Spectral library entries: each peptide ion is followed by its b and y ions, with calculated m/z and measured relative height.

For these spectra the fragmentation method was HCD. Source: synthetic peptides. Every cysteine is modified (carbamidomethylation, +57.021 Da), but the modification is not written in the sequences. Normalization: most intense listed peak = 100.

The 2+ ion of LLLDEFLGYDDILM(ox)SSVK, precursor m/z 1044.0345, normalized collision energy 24
[147.113,14] y1
[227.175,18] b2
[584.329,11] b5
[731.397,27] b6
[793.449,8] y7
[844.482,16] b7
[908.476,14] y8
[930.950,9] y16^2+
[1023.503,28] y9
[1179.593,11] b10
[1186.566,16] y10
[1243.588,100] y11
[1356.672,27] y12
[1503.740,9] y13

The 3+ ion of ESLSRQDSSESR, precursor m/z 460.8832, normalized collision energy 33
[175.119,27] y1
[217.082,4] b2
[262.151,42] y2
[391.194,19] y3
[478.226,35] y4
[482.726,21] y8^2+
[526.242,100] y9^2+
[565.258,25] y5
[582.784,31] y10^2+
[626.300,20] y11^2+

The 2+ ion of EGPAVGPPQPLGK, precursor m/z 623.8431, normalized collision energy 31
[147.113,35] y1
[187.071,5] b2
[204.134,14] y2
[284.124,9] b3
[317.218,5] y3
[355.161,21] b4
[414.271,32] y4
[454.230,16] b5
[511.251,7] b6
[530.811,10] y11^2+
[559.322,13] y12^2+
[705.357,6] b8
[736.435,36] y7
[793.457,100] y8
[833.415,6] b9
[892.525,12] y9

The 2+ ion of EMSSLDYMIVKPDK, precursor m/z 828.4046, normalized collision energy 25
[147.113,11] y1
[261.090,21] b2
[262.140,5] y2
[348.122,8] b3
[359.193,100] y3
[435.154,5] b4
[487.287,67] y4
[548.238,7] b5
[586.356,33] y5
[611.331,5] y10^2+
[654.847,20] y11^2+
[663.265,17] b6
[698.363,55] y12^2+
[699.440,30] y6
[763.883,22] y13^2+
[826.329,8] b7
[830.480,37] y7
[957.369,11] b8
[993.544,44] y8
[1070.453,12] b9
[1108.571,72] y9
[1169.522,13] b10
[1221.655,21] y10
[1297.617,3] b11
[1308.687,20] y11
[1395.719,44] y12
[1509.696,8] b13

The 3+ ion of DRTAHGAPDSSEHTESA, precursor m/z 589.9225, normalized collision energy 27
[177.087,7] y2
[291.143,12] b5^2+
[306.130,2] y3
[319.654,43] b6^2+
[355.172,100] b7^2+
[403.699,3] b8^2+
[407.177,3] y4
[444.220,3] b4
[461.212,12] b9^2+
[504.728,3] b10^2+
[530.215,78] y10^2+
[544.236,4] y5
[548.244,2] b11^2+
[565.733,3] y11^2+
[581.279,9] b5
[612.766,5] b12^2+
[638.300,4] b6
[662.774,1] y13^2+
[673.279,1] y6
[681.295,9] b13^2+
[709.338,42] b7
[731.819,4] b14^2+
[748.816,1] y15^2+
[760.311,2] y7
[796.340,6] b15^2+
[839.856,2] b16^2+
[847.343,6] y8
[921.417,1] b9
[962.370,4] y9
[1059.422,27] y10
[1187.481,2] y12
[1224.524,1] b12

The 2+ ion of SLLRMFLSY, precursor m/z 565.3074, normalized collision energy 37
[182.081,100] y1
[201.123,17] b2
[235.658,1] b4^2+
[269.113,61] y2
[301.178,1] b5^2+
[314.207,2] b3
[374.712,1] b6^2+
[382.197,1] y3
[431.254,1] b7^2+
[470.309,24] b4
[474.770,1] b8^2+
[601.349,16] b5
[748.417,55] b6
[816.407,5] y6
[861.502,32] b7
[929.491,18] y7
[948.534,13] b8
[1042.575,1] y8

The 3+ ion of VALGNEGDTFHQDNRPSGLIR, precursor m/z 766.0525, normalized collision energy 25
[171.113,40] b2
[175.119,17] y1
[284.197,11] b3
[341.218,8] b4
[456.772,42] y8^2+
[514.286,6] y9^2+
[578.315,5] y10^2+
[584.304,6] b6
[641.325,5] b7
[646.845,10] y11^2+
[720.379,12] y12^2+
[756.352,8] b8
[770.903,32] y13^2+
[828.416,24] y14^2+
[856.927,77] y15^2+
[921.448,38] y16^2+
[978.470,32] y17^2+
[1006.980,100] y18^2+
[1063.522,42] y19^2+
[1099.041,8] y20^2+

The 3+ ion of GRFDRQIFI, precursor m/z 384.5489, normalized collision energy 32
[132.102,31] y1
[214.130,5] b2
[279.170,5] y2
[316.667,62] b5^2+
[361.198,3] b3
[380.696,100] b6^2+
[396.224,1] y6^2+
[437.238,33] b7^2+
[476.225,13] b4
[510.772,10] b8^2+
[632.326,9] b5
[760.385,2] b6
[873.469,2] b7

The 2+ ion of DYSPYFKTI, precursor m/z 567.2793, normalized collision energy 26
[132.102,8] y1
[233.150,9] y2
[279.098,73] b2
[336.192,2] y5^2+
[361.245,15] y3
[366.130,33] b3
[384.718,54] y6^2+
[428.234,38] y7^2+
[463.182,1] b4
[508.313,12] y4
[626.246,2] b5
[671.376,14] y5
[768.429,100] y6
[773.314,4] b6
[855.461,57] y7
[901.409,1] b7
[1002.457,9] b8

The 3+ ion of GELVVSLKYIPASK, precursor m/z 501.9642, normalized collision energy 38
[147.113,13] y1
[187.071,43] b2
[201.621,1] y4^2+
[234.145,32] y2
[300.155,9] b3
[305.182,9] y3
[402.235,100] y4
[403.742,8] y7^2+
[460.284,2] y8^2+
[503.800,14] y9^2+
[515.319,13] y5
[553.334,16] y10^2+
[602.869,6] y11^2+
[659.411,4] y12^2+
[678.382,27] y6
[679.390,7] b13^2+
[806.477,16] y7
[919.561,6] y8
[989.567,1] b9
[1006.593,15] y9
[1105.662,6] y10

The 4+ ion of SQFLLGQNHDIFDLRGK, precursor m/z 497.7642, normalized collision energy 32
[147.113,6] y1
[204.134,2] y2
[216.098,65] b2
[237.163,36] y4^2+
[360.235,5] y3
[363.166,13] b3
[368.211,3] y6^2+
[424.753,1] y7^2+
[467.241,12] y12^3+
[473.319,37] y4
[476.250,3] b4
[504.935,14] y13^3+
[542.630,3] y14^3+
[550.796,8] y9^2+
[588.346,16] y5
[607.817,14] y10^2+
[671.847,5] y11^2+
[700.357,93] y12^2+
[700.852,65] b12^2+
[735.415,16] y6
[756.900,100] y13^2+
[774.414,1] b7
[813.442,14] y14^2+
[848.499,9] y7
[963.526,9] y8
[1100.585,4] y9
[1214.628,2] y10

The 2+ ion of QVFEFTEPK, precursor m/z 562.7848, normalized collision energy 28
[147.113,6] y1
[228.134,21] b2
[244.166,81] y2
[311.166,1] y5^2+
[373.208,7] y3
[375.203,4] b3
[449.221,15] y7^2+
[474.256,24] y4
[504.245,1] b4
[621.324,71] y5
[750.367,48] y6
[881.404,1] b7
[897.435,100] y7
[978.457,1] b8
[996.504,7] y8

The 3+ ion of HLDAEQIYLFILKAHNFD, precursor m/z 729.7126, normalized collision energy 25
[251.150,62] b2
[281.113,13] y2
[347.661,19] b6^2+
[366.177,12] b3
[395.156,11] y3
[404.203,31] b7^2+
[422.719,7] y7^2+
[479.261,12] y8^2+
[485.735,61] b8^2+
[532.215,20] y4
[542.277,56] b9^2+
[552.795,15] y9^2+
[566.257,9] b5
[603.252,25] y5
[609.338,9] y10^2+
[615.811,35] b10^2+
[672.353,16] b11^2+
[690.869,12] y11^2+
[694.315,64] b6
[728.895,4] b12^2+
[731.347,52] y6
[747.411,5] y12^2+
[807.400,100] b7
[811.440,6] y13^2+
[828.461,17] b14^2+
[844.431,64] y7
[875.962,6] y14^2+
[896.991,27] b15^2+
[911.480,9] y15^2+
[954.012,17] b16^2+
[957.515,47] y8
[968.994,64] y16^2+
[970.463,75] b8
[1025.536,25] y17^2+
[1083.547,51] b9
[1104.584,66] y9
[1217.668,28] y10
[1230.615,31] b10
[1343.699,8] b11
[1380.731,16] y11